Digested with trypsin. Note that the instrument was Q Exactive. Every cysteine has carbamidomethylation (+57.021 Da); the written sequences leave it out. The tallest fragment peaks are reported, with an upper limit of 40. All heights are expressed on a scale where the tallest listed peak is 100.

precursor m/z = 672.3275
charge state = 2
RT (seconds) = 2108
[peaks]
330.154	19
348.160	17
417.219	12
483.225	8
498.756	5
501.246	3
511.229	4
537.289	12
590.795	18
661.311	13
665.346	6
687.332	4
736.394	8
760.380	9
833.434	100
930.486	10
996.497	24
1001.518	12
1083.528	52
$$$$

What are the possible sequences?
YPSYPAQFGWK - near certain, 99%

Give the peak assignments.
- 348.160: b(3)
- 417.219: y(7)^2+
- 498.756: y(8)^2+
- 501.246: int PAQFG
- 537.289: y(4)
- 590.795: y(10)^2+
- 661.311: b(6)-18
- 665.346: y(5)
- 687.332: int PAQFGW
- 833.434: y(7)
- 996.497: y(8)
- 1083.528: y(9)

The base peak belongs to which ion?
m/z: 833.434 | Ion: y(7) | Description: the last 7 residues (PAQFGWK), charge 1+